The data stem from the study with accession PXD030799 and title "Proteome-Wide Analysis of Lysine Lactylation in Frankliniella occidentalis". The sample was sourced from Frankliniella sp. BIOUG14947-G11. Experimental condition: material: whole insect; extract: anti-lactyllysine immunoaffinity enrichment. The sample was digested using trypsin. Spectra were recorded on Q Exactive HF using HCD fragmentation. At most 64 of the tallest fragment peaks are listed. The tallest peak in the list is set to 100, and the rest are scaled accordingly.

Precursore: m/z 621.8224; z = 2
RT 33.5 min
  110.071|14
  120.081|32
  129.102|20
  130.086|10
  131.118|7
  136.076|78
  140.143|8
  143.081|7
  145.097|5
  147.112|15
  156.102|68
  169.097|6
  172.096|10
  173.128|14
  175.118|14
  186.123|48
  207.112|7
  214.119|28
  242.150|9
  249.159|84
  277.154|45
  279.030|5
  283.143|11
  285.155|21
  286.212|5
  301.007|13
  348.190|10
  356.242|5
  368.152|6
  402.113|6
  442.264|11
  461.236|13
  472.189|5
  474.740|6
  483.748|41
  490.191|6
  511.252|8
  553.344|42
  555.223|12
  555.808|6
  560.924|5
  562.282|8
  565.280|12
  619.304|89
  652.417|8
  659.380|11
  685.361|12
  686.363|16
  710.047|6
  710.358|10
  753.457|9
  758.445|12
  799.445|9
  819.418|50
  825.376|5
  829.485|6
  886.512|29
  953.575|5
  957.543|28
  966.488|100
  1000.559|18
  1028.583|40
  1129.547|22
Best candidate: IYFK(lac)GTGGAEK
Probability: 90%
Other candidates: none found
Modifications: lactylation on K4 | Elemental formula: C57H87N13O18 | Share of listed intensity explained: 51% | Cleavages seen: 7 of 10 | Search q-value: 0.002 | Observed mass: 1241.630 Da | Order not fixed by the main ion series: G7-E10
Annotation: imm. F (120.081), y1-H2O (129.102), y1-NH3 (130.086), imm. Y (136.076), y1 (147.112), a2 (249.159), b2 (277.154), internal FK(lac) (348.190), y5 (461.236), y9-H2O^2+ (474.740), y9^2+ (483.748), internal YFK(lac) (511.252), y6 (562.282), y10^2+ (565.280), y7 (619.304), y8 (819.418), y9 (966.488), y10 (1129.547)